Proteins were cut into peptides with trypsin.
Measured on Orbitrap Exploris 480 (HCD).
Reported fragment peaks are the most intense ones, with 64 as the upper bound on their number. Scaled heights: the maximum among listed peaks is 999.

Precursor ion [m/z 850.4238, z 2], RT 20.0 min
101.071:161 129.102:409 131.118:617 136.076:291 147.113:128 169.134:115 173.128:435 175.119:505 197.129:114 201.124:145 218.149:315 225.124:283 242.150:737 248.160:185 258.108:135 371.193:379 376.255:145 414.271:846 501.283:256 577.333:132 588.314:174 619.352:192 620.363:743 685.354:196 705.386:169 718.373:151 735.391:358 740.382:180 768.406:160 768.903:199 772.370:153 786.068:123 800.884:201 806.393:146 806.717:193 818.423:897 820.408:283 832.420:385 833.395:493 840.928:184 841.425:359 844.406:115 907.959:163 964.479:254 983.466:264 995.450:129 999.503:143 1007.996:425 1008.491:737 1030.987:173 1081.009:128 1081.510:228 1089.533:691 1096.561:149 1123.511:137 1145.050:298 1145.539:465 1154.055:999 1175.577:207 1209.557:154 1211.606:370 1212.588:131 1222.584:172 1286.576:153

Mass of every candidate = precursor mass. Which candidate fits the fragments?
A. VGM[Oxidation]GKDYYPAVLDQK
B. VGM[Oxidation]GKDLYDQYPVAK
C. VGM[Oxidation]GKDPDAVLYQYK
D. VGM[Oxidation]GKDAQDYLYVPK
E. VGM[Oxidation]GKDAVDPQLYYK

It is B, VGM[Oxidation]GKDLYDQYPVAK. b and y ions matched to peaks: 5 for A, 14 for B, 6 for C, 5 for D and 5 for E.

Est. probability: 99%
Fragment assignments:
818.423	p-CH4SO²⁺
414.271	y4
129.102	a2
1211.606	y10
841.425	p-H2O²⁺
218.149	y2
136.076	immonium Y
820.408	y7
983.466	y8
800.884	y14²⁺
705.386	y6
101.071	immonium Q
772.370	y13²⁺
1286.576	b11
1096.561	y9
201.124	y2-NH3
1123.511	b10
577.333	y5
995.450	b9
147.113	y1